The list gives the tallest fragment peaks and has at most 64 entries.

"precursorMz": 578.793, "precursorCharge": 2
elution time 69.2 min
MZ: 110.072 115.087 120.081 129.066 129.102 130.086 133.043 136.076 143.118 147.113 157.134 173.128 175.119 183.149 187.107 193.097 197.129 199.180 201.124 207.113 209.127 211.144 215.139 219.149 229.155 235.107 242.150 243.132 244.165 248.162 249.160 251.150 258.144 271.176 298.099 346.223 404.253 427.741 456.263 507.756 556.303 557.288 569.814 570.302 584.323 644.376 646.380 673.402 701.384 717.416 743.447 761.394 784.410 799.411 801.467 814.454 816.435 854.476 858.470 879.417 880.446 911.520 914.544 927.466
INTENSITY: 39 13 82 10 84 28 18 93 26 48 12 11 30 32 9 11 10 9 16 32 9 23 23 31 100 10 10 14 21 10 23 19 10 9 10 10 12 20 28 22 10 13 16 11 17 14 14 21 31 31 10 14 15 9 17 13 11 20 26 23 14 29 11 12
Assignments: y1 (147.113), y4 (404.253), y6 (646.380), y7 (717.416), y8 (854.476), y8++ (427.741), y9++ (507.756), y1-H2O (129.102), y1-NH3 (130.086), y5-H2O++ (258.144), a1 (115.087), imm H (110.072), imm C(cam) (133.043)
Peptide call: (carb)-VC(cam)HALESGLK
Conf.: highly likely
Other possibilities: none close
PTMs: carbamylation on the N-terminus and carbamidomethylation on C2 | Formula: C48H81N15O16S | Calculated mass: 1155.5706 Da | Explained intensity: 25% | Backbone bonds with an ion: 6 of 9 | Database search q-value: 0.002 | Protein match: Triosephosphate isomerase (tpi, Q8MPF2) | Observed mass: 1155.571 Da

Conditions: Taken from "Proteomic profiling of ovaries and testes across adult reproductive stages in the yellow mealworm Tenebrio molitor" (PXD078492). Organism: Tenebrio molitor. The sample: material: ovary; time: 1 days post-eclosion. The digestion used trypsin. Which instrument and fragmentation? Q Exactive HF and HCD.